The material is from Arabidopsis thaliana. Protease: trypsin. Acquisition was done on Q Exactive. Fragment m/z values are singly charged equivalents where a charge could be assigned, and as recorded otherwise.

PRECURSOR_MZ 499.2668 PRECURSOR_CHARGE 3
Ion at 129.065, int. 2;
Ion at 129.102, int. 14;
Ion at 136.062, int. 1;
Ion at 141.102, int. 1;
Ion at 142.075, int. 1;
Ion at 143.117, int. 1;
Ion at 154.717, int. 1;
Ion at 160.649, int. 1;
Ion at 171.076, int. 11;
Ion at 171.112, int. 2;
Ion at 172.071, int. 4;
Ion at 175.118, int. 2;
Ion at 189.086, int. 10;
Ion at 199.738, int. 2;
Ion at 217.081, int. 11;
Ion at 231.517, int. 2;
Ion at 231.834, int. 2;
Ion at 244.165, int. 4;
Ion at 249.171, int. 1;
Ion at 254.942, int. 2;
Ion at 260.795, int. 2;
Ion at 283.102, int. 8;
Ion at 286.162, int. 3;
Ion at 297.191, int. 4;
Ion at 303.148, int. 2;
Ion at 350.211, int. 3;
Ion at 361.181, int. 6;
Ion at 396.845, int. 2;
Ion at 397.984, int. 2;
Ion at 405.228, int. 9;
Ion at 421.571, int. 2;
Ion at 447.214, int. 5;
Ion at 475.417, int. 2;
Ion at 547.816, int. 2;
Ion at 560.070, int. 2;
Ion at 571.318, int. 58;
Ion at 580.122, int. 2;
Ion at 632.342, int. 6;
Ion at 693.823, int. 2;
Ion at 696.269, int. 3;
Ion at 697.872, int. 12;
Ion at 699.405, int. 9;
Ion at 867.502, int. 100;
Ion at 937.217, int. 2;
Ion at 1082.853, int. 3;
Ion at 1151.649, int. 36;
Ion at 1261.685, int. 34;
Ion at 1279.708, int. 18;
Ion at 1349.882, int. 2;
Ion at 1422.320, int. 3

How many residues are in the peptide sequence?
14 residues long.

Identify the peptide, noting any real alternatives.
TDQGNLPAKPIGER
Confidence: high, 99%
Other contenders: n/a

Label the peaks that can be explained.
y1 (175.118), y3 (361.181), y5 (571.318), y5(2+) (286.162), y6 (699.405), y6(2+) (350.211), y8 (867.502), y10(2+) (547.816), y11 (1151.649), y12 (1279.708), y13(2+) (697.872), b2 (217.081), a2 (189.086), internal IG-CO (143.117), internal IG (171.112), internal GN (172.071), internal PAK (297.191)

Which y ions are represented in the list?
y1, y3, y5, y6, y8, y10, y11, y12 and y13.

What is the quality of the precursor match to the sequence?
Since the calculated m/z is 499.2670, the error works out to -0.3 ppm.

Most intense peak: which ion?
Peak m/z 867.502 -> y8: the last 8 residues (PAKPIGER), charge 1+.

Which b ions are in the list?
b2.